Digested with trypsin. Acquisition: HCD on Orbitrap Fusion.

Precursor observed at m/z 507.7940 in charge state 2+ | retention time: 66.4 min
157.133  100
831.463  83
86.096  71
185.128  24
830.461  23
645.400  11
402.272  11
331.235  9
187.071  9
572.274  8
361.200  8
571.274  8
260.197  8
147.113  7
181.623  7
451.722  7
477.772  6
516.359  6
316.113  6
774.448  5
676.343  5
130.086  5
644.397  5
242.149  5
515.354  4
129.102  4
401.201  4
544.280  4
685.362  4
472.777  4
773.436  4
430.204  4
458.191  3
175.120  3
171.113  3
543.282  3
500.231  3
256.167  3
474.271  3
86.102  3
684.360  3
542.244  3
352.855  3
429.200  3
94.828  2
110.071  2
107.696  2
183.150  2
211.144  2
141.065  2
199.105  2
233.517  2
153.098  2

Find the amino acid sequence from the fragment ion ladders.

A neutral mass of 1013.573 Da follows from the precursor at m/z 507.7940 with charge 2+.

Reading from the C-terminal end, the y series starts at water plus a proton (19.018):
y1 147.113: +128.095 = K
y2 260.197: +113.084 = L/I
y3 331.235: +71.038 = A
y4 402.272: +71.037 = A
y5 515.354: +113.082 = L/I
y6 644.397: +129.043 = E
y7 773.436: +129.039 = E
y8 830.461: +57.025 = G
The last y ion falls 184.12 short of MH+, which corresponds to a gap consistent with A + L/I

In the b series, reading runs from the N-terminus and begins at a proton (1.007):
b2 185.128: +184.121 = a gap consistent with A + L/I
b3 242.149: +57.021 = G
b5 500.231: +258.082 = tentatively E + E
b7 684.360: +184.129 = a gap consistent with A + L/I
End of the b ladder to MH+ - H2O: 312.21 = tentatively R + R

What the steps support is {184.121}GEELAALK; they leave the rest open. Read L as L or I.

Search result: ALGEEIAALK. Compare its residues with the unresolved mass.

AL weighs 184.121, for the gap of 184.121.
The whole peptide comes to 1013.576 Da, against 1013.573 measured.

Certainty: 99%
Peak labels:
| m/z | ion |
|---|---|
| 147.113 | y1 |
| 260.197 | y2 |
| 331.235 | y3 |
| 402.272 | y4 |
| 515.354 | y5 |
| 644.397 | y6 |
| 773.436 | y7 |
| 830.461 | y8 |
| 185.128 | b2 |
| 242.149 | b3 |
| 500.231 | b5 |
| 684.360 | b7 |
| 129.102 | y1-H2O |
| 130.086 | y1-NH3 |
| 157.133 | a2 |
| 171.113 | int. LG |
| 187.071 | int. GE |
| 256.167 | int. IAA |
| 316.113 | int. GEE |
| 429.200 | int. LGEE |
| 86.096 | immonium L/I |